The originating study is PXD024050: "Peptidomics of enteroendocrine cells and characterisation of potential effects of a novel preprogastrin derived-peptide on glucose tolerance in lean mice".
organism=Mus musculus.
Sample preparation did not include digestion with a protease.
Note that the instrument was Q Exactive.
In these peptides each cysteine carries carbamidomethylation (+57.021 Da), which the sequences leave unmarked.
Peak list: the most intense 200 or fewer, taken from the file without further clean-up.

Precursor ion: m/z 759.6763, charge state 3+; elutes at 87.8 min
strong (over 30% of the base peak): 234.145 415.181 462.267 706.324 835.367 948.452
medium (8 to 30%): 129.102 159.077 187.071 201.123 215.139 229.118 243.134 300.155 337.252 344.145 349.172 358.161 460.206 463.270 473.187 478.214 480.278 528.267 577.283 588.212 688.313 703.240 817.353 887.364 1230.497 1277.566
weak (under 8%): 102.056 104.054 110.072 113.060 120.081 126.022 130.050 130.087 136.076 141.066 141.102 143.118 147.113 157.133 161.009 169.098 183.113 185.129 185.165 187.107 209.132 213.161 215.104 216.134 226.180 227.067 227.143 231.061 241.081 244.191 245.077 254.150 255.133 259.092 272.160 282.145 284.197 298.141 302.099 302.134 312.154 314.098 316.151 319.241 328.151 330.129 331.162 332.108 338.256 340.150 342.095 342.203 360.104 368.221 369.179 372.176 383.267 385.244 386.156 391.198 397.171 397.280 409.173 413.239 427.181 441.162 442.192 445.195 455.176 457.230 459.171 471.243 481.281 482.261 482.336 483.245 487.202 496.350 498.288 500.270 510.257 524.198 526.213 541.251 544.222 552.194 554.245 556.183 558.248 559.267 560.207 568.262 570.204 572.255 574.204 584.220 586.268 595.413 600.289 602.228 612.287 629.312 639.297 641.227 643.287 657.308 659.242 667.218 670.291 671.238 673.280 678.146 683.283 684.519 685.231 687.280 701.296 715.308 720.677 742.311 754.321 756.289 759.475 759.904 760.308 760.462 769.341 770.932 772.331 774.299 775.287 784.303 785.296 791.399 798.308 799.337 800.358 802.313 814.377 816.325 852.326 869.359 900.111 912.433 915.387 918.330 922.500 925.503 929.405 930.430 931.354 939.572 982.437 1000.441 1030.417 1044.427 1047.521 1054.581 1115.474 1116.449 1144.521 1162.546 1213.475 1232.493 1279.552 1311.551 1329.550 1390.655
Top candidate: DAIDIEDDLDDVIEEVEDSK
Confidence: 99%
Modified residues: none
Monoisotopic mass: 2276.0067 Da
Share of listed intensity explained: 64%
Cleavages seen: 18 of 19
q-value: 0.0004
Protein's organism: Mus musculus
Fragment assignments:
ion	m/z
y7	835.367
y8	948.452
y6	706.324
b4	415.181
y2	234.145
y5	577.283
y4	478.214
b2	187.071
y3	349.172
y7-18	817.353
int ID	229.118
int ID-28	201.123
b3	300.155
int DDL	344.145
int IE	243.134
b5	528.267
y1-18	129.102
b11	1230.497
b8	887.364
a2	159.077
int DIED	473.187
int IE-28	215.139
y6-18	688.313
int DIE	358.161
y11	1277.566
y4-18	460.206
int EE	259.092
y10	1162.546
int EDD	360.104
int DDLD	459.171
int IEE	372.176
b9	1000.441
b6	657.308
y1	147.113
int DD	231.061
int DIE-18	340.150
imm. E	102.056
y9	1047.521
a3	272.160
y2-18	216.134
int ED	245.077
a5	500.270
int VI	213.161
int DV-28	187.107
b8-18	869.359
int IDIE	471.243
int DDV	330.129
int EE-18	241.081
int EDD-18	342.095
b7	772.331
int VI-28	185.165
b4-18	397.171
y1-17	130.087
int DV	215.104
int ED-18	227.067
int EEVE	487.202
y3-18	331.162
int EDS-18	314.098
int AI	185.129
int IDI	342.203
b10	1115.474
int DVIE	457.230
y5-18	559.267
b12-18	1311.551
a6	629.312
b9-18	982.437
b3-18	282.145
b5-18	510.257
int AI-28	157.133
b7-18	754.321
y12	1390.655
int EDS	332.108
int AIDI	413.239